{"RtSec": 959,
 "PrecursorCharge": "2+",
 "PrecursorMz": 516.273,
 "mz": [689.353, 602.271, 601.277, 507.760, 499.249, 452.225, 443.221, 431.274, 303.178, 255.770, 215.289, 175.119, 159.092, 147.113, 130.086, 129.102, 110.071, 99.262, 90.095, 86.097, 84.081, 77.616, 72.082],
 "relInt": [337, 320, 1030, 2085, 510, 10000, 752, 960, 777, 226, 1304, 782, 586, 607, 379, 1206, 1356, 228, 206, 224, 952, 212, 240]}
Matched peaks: y(1)+ +K = 147.113, y(3)+ +QR = 431.274, y(5)+ +EE = 689.353, b(4)+ = 601.277, b(6)++ +QR = 443.221, y(1)-H2O+ = 129.102, y(1)-NH3+ = 130.086, parent-NH3++ = 507.760, Imm-K-NH3 = 84.081, Imm-W = 159.092
Peptide: WREEQRK (80%)
Neutral mass: 1030.531 Da

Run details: Biological source: Mus musculus. The digesting enzyme was trypsin. Fragmentation by HCD; spectra measured on Q Exactive HF-X.